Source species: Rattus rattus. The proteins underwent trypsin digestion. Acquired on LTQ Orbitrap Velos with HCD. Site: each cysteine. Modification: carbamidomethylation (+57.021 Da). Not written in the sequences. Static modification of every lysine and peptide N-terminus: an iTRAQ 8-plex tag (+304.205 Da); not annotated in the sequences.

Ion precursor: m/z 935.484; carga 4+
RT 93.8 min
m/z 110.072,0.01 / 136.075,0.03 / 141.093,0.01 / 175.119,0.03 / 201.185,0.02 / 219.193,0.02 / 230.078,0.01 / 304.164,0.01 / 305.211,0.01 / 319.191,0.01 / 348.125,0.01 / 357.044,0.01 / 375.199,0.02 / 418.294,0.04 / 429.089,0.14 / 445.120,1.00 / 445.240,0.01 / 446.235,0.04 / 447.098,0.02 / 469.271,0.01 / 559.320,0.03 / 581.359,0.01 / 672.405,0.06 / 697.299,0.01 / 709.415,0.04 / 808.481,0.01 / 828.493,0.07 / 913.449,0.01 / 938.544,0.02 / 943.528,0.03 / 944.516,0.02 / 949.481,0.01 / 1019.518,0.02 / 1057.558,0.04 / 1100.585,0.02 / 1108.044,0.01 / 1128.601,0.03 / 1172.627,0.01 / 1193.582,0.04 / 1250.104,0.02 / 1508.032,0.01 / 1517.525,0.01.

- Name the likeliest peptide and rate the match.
  LYQVEYAM(ox)EAIGHAGTCLGILANDGVLLAAER
Estimated probability: 99%

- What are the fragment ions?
  immonium H	110.072
immonium Y	136.075
y1	175.119
y2	304.164
tag ion	305.211
internal AM(ox)E	348.125
y3	375.199
b1	418.294
y4	446.235
y5	559.320
b2	581.359
y6	672.405
b3	709.415
b4	808.481
y8	828.493
b13^2	913.449
y9	943.528
y9 13C	944.516
b16-NH3^2	1019.518
y10	1057.558
b6	1100.585
b17^2	1108.044
y11	1128.601

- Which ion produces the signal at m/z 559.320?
  m/z 559.320 is y5: the last 5 residues (LAAER), charge 1+.

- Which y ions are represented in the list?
  y1, y2, y3, y4, y5, y6, y8, y9, y10 and y11.